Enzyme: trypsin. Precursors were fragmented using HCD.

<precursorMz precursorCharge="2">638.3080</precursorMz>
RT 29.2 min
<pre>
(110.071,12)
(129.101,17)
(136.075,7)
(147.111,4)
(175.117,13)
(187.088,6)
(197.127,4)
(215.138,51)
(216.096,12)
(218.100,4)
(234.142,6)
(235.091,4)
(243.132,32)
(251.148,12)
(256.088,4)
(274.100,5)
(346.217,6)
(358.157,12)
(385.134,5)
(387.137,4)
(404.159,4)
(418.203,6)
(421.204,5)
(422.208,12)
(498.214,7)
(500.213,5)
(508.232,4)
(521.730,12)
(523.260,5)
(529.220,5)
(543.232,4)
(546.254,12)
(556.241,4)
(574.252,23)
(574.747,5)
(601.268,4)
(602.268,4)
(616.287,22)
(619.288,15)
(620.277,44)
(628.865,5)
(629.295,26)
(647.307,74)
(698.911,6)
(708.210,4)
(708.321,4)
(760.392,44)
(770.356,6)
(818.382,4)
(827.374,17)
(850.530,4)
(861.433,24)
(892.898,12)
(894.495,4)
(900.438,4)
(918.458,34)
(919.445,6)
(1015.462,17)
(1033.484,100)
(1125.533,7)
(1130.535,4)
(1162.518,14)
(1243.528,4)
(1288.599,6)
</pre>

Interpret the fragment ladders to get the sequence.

Neutral precursor mass: 1274.601 Da, from m/z 638.3080 at charge 2+.

y ladder (C-terminus first), start = water + proton (19.018):
y1 175.117: +156.099 = R
y3 418.203: +243.086 = a gap consistent with D + Q, or E + N, or G + W
y4 546.254: +128.051 = Q
y5 647.307: +101.053 = T
y6 760.392: +113.085 = L/I
y7 861.433: +101.041 = T
y8 918.458: +57.025 = G
y9 1033.484: +115.026 = maybe D
y10 1162.518: +129.034 = E
Last y ion to MH+: 113.09 = L/I

b ladder, read from the N-terminal end, beginning with a proton (1.007):
b2 243.132: +242.125 = a gap consistent with E + L/I, or K + N
b3 358.157: +115.025 = maybe D

That gives LE<115.025>GTLTQ<243.086>R; these steps do not settle the rest. Any L could be I.

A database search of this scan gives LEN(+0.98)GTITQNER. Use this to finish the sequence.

N(+0.98) accounts for the 115.025 gap (calc. 115.027).
NE accounts for the 243.086 gap (calc. 243.086).
Its calculated mass is 1274.610 Da, and the precursor gives 1274.601.

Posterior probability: 0.99
Ion assignments:
ion	m/z
y9	1033.484
y5	647.307
a2	215.138
y6	760.392
y8	918.458
b2	243.132
precursor-18^2	629.295
y7	861.433
y9-18	1015.462
y10	1162.518
y1	175.117
b3	358.157
y4	546.254
b5-18	498.214
y3	418.203
int(N(+0.98)GT)	274.100
y8-18	900.438
y9-18^2	508.232